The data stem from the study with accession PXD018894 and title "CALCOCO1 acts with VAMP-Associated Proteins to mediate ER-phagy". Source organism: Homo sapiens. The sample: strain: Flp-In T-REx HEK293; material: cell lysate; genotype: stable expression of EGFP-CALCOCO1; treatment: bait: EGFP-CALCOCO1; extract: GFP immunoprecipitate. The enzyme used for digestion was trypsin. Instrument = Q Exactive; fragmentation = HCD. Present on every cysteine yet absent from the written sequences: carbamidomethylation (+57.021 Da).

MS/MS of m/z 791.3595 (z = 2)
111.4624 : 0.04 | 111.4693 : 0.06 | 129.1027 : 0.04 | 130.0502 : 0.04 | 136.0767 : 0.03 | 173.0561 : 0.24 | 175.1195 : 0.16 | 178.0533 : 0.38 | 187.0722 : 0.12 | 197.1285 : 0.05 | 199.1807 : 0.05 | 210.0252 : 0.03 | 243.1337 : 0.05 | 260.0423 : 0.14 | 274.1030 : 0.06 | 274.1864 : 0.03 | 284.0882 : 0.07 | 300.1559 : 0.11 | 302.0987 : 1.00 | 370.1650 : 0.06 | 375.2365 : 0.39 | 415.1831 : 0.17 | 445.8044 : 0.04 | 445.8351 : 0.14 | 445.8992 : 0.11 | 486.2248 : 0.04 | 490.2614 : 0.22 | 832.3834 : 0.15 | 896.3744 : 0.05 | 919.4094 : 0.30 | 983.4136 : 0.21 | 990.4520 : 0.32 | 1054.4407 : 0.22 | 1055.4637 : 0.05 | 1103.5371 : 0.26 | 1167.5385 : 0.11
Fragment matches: b3 (302.10), y3 (375.24), y10-CH4SO (990.45), y9-CH4SO (919.41), y11-CH4SO (1103.54), b2 (173.06), y4 (490.26), y10 (1054.44), y9 (983.41), b4 (415.18), y1 (175.12), y8-CH4SO (832.38), int. GE (187.07), y11 (1167.54), int. GEI (300.16), b3-H2O (284.09), a3 (274.10), y8 (896.37), int. EI (243.13), y2 (274.19)
Assignment: DGEILASGSM(ox)DN(deam)TVR
Estimated confidence: 0.98
Not ruled out: none in contention
Modifications: oxidation on M10 and deamidation on N12
Theoretical neutral mass: 1580.6988 Da
Matched intensity: 77%
Protein match: Transcription initiation factor TFIID subunit 5 (TAF5, Q15542)
Position in protein: 722-736
Species: Homo sapiens
Precursor neutral mass: 1580.704 Da
Order not fixed by the main ion series: D1-G2, G8-D11